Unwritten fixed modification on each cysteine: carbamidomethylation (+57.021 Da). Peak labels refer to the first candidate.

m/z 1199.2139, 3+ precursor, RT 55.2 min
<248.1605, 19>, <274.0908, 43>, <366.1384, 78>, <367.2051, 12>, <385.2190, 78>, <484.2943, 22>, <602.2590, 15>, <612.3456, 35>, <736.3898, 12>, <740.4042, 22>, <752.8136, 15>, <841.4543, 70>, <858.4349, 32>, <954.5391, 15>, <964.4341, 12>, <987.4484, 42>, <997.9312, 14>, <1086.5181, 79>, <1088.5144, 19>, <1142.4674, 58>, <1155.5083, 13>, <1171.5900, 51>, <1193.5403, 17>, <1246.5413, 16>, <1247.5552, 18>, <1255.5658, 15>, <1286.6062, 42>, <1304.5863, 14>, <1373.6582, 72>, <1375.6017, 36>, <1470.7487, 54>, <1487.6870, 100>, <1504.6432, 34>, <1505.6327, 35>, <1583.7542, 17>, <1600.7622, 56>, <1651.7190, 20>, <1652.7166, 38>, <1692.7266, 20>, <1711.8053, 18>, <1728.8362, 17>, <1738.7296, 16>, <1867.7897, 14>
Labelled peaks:
- y2, 248.1605
- y3, 385.2190
- y4, 484.2943
- y5, 612.3456
- y6, 740.4042
- y7, 841.4543
- y8, 954.5391
- y10, 1171.5900
- y11, 1286.6062
- y12, 1373.6582
- y13, 1487.6870
- y14, 1600.7622
- y15, 1728.8362
- y22++, 1304.5863
- b5, 602.2590
- b8, 987.4484
- b9, 1086.5181
- b10, 1246.5413
- b11, 1375.6017
- b12, 1504.6432
- b12++, 752.8136
- b13, 1651.7190
- b14, 1738.7296
- b16++, 997.9312
- y3-H2O, 367.2051
- y14-NH3, 1583.7542
- y15-NH3, 1711.8053
- b10 iso1, 1247.5552
- b13 iso1, 1652.7166
Best hit: VLNCDKQEVCEEFSQQLNSN[+0.9840]GCITQQVHTK selected as M+1
Conf.: fairly high, 90%
Intensity explained: 70%
From protein: Pregnancy zone protein (PZP, P20742)
Species: Homo sapiens
Measured neutral mass: 3594.620 Da (M+1 peak)

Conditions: Taxon: Homo sapiens. Sample conditions: material: depleted plasma; treatment: adalimumab; clinical group: axial spondyloarthritis, responder. The digestion used trypsin. Analysis was carried out on Q Exactive HF.